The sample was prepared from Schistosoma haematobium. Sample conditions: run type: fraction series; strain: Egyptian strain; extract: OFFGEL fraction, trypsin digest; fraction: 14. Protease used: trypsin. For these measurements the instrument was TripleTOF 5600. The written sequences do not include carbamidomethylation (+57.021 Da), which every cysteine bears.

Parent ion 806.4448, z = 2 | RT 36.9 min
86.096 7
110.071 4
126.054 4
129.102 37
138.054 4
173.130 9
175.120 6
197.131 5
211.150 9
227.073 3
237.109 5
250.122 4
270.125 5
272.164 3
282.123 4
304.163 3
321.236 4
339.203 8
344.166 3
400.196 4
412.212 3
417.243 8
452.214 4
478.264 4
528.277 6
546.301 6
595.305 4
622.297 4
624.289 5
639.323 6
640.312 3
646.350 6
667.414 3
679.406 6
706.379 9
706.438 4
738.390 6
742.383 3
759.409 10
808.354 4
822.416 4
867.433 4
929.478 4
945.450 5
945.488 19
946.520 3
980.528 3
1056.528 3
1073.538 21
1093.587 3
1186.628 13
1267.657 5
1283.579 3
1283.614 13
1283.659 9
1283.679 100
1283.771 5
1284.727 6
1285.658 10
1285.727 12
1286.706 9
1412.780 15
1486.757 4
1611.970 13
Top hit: SIKPLQWNVELER
How sure: confident
Molecular formula: C73H118N20O21; Calculated mass: 1610.8780 Da; Error: -1.9 ppm; Matched intensity: 49%; Residues whose order the peaks leave open: S1-I2, N8-V9
Fragment matches:
* 1283.679 = y10
* 1073.538 = y8
* 945.488 = y7
* 1186.628 = y9
* 759.409 = y6
* 173.130 = a2
* 706.379 = y11^2
* 417.243 = y3
* 339.203 = internal-PLQ
* 86.096 = Imm-L/I
* 639.323 = internal-PLQWN
* 546.301 = y4
* 175.120 = y1
* 528.277 = y4-H2O
* 738.390 = internal-PLQWNV
* 646.350 = b11-NH3^2
* 400.196 = internal-WNV
* 742.383 = y6-NH3
* 1056.528 = y8-NH3
* 667.414 = b6
* 304.163 = y2